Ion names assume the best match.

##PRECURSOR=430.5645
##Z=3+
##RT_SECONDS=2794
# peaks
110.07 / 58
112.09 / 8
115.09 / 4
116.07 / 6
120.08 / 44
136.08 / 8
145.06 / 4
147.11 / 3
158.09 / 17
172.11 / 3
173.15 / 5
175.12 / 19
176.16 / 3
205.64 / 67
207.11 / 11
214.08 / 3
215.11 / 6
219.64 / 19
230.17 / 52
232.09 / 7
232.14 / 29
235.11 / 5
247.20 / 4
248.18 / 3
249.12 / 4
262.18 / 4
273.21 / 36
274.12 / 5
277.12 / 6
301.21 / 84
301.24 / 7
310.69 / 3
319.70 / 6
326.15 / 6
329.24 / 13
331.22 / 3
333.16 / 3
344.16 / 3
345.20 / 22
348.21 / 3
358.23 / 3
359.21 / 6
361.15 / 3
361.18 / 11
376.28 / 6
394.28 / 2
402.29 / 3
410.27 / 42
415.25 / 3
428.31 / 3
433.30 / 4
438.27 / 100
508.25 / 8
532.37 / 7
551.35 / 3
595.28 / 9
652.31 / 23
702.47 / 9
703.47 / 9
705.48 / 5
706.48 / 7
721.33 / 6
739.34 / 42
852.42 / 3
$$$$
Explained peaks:
438.27  b2
301.21  b1
110.07  immonium H
230.17  cleaved tag
120.08  immonium F
739.34  y7
410.27  a2
273.21  a1
232.14  y2
652.31  y6
175.12  y1
219.64  b2++
158.09  y1-NH3
361.18  y3
207.11  int SF-CO
595.28  y5
112.09  immonium R-NH3
508.25  y4
232.09  int SGS
215.11  y2-NH3
721.33  y7-H2O
277.12  int FE
319.70  b4++
235.11  int SF
249.12  int FE-CO
145.06  int SG
344.16  y3-NH3
852.42  y8
310.69  b4-H2O++
214.08  int SGS-H2O
348.21  b5++
551.35  b3
Candidate: (tmt)-AHISGSFEGR - 0.99
Chemical formula: C53[13C]4H89N16[15N]O17; Monoisotopic mass: 1288.6727 Da; Explained intensity: 74%; Bond coverage: 9 of 9; From protein: FK506-binding protein 59 (Fkbp59, Q9VL78); Position in protein: 154-163; Neutral mass: 1288.672 Da

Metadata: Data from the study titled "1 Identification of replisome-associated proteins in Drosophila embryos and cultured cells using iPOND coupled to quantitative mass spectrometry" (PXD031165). Derived from Drosophila melanogaster. The sample: extract: iPOND streptavidin pull-down of EdU-labelled nascent chromatin; multiplexed conditions: EdU pulse and thymidine chase replicates. Protease for the digest: trypsin. Fragmentation | HCD.